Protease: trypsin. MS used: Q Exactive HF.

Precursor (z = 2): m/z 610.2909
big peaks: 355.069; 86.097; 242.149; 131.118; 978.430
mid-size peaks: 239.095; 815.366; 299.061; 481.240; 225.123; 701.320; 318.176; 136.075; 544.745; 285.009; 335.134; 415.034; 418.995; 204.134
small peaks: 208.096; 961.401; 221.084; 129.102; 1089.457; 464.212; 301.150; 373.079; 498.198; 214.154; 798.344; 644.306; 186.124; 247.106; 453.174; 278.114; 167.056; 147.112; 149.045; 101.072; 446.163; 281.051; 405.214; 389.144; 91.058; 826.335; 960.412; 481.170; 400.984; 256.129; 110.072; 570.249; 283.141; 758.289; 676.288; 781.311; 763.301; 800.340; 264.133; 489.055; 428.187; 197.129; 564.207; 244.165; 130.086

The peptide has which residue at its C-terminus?
Lysine (K).

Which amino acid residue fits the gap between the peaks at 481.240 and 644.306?
Gap: 163.066 | Match: tyrosine (Y) | Residue mass: 163.063

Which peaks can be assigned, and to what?
y1 147.11, y2 204.13, y3 318.18, y4 481.24, y5 644.31, y6 701.32, y7 815.37, y8 978.43, b2 242.15, b3 405.21, y1-H2O 129.10, y1-NH3 130.09, y2-H2O 186.12, y3-NH3 301.15, y4-NH3 464.21, y7-NH3 798.34, y8-NH3 961.40, y9-NH3 1089.46, b2-NH3 225.12, a2 214.15, internal-YN 278.11, internal-YNG 335.13, internal-YNGY 498.20, immonium L/I 86.10, immonium Q 101.07, immonium Y 136.08

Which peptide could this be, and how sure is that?
LQYNGYYNGK - confident

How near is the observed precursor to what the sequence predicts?
Compared with the calculated m/z (610.2907), the error amounts to +0.3 ppm.

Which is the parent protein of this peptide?
Spore cortex-lytic enzyme (BATR1942_09345, A0ABM5LYN7), residues 51 to 60.

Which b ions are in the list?
b2 and b3.

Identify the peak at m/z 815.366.
The m/z 815.366 peak is y7, meaning the last 7 residues (NGYYNGK), charge 1+.